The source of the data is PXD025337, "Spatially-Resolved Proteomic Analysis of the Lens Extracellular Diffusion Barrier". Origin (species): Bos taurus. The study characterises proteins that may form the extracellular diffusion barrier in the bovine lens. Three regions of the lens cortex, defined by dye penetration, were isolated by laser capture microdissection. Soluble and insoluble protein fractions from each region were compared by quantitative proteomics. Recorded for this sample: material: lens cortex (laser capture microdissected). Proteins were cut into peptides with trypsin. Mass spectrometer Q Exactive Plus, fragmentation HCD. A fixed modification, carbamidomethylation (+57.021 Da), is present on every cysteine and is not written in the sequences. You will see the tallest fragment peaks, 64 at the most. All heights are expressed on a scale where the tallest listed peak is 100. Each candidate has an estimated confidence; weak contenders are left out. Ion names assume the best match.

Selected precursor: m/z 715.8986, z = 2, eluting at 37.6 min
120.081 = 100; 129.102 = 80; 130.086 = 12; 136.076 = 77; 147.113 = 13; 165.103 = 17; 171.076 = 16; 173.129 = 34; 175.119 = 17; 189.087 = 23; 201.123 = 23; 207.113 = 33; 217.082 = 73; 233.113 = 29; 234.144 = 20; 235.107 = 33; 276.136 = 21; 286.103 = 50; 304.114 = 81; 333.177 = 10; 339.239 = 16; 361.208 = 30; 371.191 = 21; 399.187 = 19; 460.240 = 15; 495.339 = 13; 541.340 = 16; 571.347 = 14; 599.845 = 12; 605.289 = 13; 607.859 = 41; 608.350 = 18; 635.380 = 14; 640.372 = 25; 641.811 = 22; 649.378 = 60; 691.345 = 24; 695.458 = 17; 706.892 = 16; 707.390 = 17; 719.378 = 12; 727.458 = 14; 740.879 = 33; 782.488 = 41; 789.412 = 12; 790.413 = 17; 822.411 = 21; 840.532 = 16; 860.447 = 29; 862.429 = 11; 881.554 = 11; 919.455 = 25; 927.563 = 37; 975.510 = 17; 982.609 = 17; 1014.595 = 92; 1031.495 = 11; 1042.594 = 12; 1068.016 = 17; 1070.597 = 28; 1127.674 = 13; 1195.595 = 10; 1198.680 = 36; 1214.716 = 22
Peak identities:
- y2, 233.113
- y3, 361.208
- y5, 571.347
- y7, 840.532
- y8, 927.563
- y9, 1014.595
- y10, 1127.674
- y11, 1214.716
- y11²⁺, 607.859
- b2, 217.082
- b3, 304.114
- b8, 860.447
- b11, 1198.680
- b11²⁺, 599.845
- b12²⁺, 649.378
- b3-H2O, 286.103
- b4-H2O, 399.187
- b12-H2O²⁺, 640.372
- a2, 189.087
- prec-H2O²⁺, 706.892
- prec-NH3²⁺, 707.390
- internal SL-CO, 173.129
- internal SL, 201.123
- internal PIK, 339.239
- internal RPIK, 495.339
Likeliest peptide: TDSLSSLRPIKVD - 99%
Chemical formula: C61H107N17O22
Precursor error: +3.5 ppm
Intensity explained: 47%
Source protein: Beta-crystallin B2 (CRYBB2, P02522)
Protein positions: 91-103
Cleavage: one end was not made by the enzyme
Residues whose order the peaks leave open: T1-D2, L7-R8, P9-I10